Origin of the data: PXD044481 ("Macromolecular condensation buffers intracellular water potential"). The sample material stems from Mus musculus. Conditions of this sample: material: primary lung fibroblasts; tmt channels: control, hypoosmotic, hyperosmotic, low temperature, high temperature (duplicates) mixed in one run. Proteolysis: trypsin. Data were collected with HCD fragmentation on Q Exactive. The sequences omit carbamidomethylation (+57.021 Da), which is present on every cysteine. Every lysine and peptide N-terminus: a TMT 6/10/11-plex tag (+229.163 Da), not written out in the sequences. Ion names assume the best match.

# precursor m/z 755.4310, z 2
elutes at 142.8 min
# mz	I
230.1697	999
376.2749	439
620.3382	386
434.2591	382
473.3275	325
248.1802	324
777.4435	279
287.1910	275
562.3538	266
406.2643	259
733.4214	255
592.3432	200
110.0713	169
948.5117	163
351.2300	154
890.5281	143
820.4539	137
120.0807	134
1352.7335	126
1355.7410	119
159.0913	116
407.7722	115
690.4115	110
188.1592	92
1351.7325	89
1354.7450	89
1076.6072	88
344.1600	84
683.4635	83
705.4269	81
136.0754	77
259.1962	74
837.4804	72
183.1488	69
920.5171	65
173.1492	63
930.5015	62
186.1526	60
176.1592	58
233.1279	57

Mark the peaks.
imm F 120.08 | imm W 159.09 | tag ion 230.17 | a_1+ 259.20 | b_1+ 287.19 | y_1+ 376.27 | a_2+ 406.26 | b_2+ 434.26 | y_2+ 562.35 | a_3+ 592.34 | b_3+ 620.34 | y_3+ 690.41 | a_4+ 705.43 | b_4+ 733.42 | y_4+ 777.44 | b_5+ 820.45 | y_5+ 890.53 | a_6+ 920.52 | b_6-H2O+ 930.50 | b_6+ 948.51 | y_6+ 1076.61

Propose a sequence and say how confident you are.
GFWLSQWK (confidence 0.99)

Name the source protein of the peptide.
Enoyl-[acyl-carrier-protein] reductase, mitochondrial (Mecr, Q9DCS3), residues 309 to 316.

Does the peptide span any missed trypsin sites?
None present.

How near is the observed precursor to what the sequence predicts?
From the calculated m/z, 755.4346, an error of -4.7 ppm follows.